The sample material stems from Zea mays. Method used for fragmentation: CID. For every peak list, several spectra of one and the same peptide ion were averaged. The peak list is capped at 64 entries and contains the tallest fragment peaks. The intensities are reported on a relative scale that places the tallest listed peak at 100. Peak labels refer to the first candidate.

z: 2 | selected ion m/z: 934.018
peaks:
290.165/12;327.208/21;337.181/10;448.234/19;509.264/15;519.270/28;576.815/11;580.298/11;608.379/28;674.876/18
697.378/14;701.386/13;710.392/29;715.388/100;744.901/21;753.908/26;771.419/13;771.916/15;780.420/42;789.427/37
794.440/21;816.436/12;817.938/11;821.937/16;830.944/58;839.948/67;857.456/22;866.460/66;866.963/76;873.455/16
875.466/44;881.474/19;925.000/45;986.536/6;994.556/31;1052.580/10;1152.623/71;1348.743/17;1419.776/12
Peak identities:
290.165  y3
448.234  y5
519.270  y6
715.388  y8
816.436  y9
873.455  y10
986.536  y11
327.208  b3
608.379  b6
794.440  b8
881.474  b9
994.556  b10
1152.623  b12
576.815  b12(2+)
1348.743  b14
674.876  b14(2+)
1419.776  b15
710.392  b15(2+)
753.908  b16(2+)
789.427  b17(2+)
839.948  b18(2+)
875.466  b19(2+)
697.378  y8-H2O
701.386  b15-H2O(2+)
744.901  b16-H2O(2+)
780.420  b17-H2O(2+)
830.944  b18-H2O(2+)
866.460  b19-H2O(2+)
925.000  parent-H2O(2+)
866.963  b19-H2O(2+) iso1
Suggested sequence: GLRPAIGESLGTPVASATAV [very strong]
Chemical formula: C81H139N23O27 | Calculated mass: 1866.0211 Da | Cleavages seen: 13 of 19